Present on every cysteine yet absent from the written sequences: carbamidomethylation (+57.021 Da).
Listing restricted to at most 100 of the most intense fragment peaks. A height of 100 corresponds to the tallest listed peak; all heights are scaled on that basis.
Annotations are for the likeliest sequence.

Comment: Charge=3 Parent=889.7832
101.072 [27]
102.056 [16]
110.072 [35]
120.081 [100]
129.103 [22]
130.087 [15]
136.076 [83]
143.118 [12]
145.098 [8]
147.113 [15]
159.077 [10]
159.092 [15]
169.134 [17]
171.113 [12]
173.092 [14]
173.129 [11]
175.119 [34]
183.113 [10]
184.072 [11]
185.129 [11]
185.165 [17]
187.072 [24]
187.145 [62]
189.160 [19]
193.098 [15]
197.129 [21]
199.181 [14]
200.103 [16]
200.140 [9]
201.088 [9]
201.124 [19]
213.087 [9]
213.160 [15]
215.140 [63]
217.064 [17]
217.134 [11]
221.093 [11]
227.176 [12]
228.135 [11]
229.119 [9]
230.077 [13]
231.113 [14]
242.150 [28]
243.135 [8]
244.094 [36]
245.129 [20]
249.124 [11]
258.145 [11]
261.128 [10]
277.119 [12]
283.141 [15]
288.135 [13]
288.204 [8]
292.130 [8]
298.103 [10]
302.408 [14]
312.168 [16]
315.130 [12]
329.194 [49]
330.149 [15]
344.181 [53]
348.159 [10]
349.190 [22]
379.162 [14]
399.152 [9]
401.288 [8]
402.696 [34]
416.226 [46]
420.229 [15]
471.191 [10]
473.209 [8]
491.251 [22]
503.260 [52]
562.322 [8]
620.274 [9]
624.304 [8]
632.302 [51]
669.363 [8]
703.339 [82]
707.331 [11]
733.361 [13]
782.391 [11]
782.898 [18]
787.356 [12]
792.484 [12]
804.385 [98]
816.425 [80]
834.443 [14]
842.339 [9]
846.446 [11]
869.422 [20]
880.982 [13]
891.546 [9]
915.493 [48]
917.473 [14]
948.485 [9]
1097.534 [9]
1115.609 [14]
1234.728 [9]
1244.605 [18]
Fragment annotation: 102.056 Imm-E, 120.081 Imm-F, 159.077 int(SA), 173.092 int(AE-CO), 173.129 int(SL-CO), 175.119 y1, 183.113 int(SL-H2O), 185.129 int(LA), 185.165 int(LV-CO), 187.145 a2, 197.129 b2-H2O, 200.103 y4-NH3(2+), 201.088 int(AE), 201.124 int(SL), 213.160 int(LV), 215.140 b2, 217.134 int(FP-CO), 243.135 int(LE), 245.129 int(FP), 249.124 int(EF-CO), 261.128 int(IM[Oxidation]), 277.119 int(EF), 312.168 y3-NH3, 329.194 y3, 330.149 int(IM[Oxidation]S-H2O), 344.181 b3, 348.159 int(IM[Oxidation]S), 416.226 y4, 491.251 b4, 503.260 y5, 632.302 y6, 703.339 y7, 816.425 y8, 834.443 b7, 915.493 y9, 948.485 b8, 1115.609 y11
Call: TLEFPFVNGSAEIM[Oxidation]SLVLAESSPGR
Confidence: 0.99
Chemical formula: C118H187N29O39S
Theoretical neutral mass: 2666.3262 Da
Precursor error: +0.6 ppm
Bond coverage: 14 of 24
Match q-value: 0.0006
From protein: Structural maintenance of chromosomes flexible hinge domain-containing protein 1 (SMCHD1, A6NHR9)
Residues: 1560-1584
Species: Homo sapiens
Measured neutral mass: 2666.328 Da

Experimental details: The sample analysed here came from Homo sapiens. Lysis in SDC buffer, reduction/alkylation, trypsin/LysC digestion; basic reversed-phase fractionation into 96 fractions concatenated into pools; K-ε-GG antibody diGly enrichment; nanoLC (50 cm C18) on Q Exactive HF-X, DDA Top12 HCD for library. Sample details: strain: U2OS; material: cells; treatment: MG132 (proteasome inhibitor); dose: 10 µM; time: 4 h; medium: DMEM with 10% fetal bovine serum; extract: diGly (K-ε-GG) antibody enrichment; fraction: pool P1. Digestion was done with trypsin. Acquired with HCD fragmentation.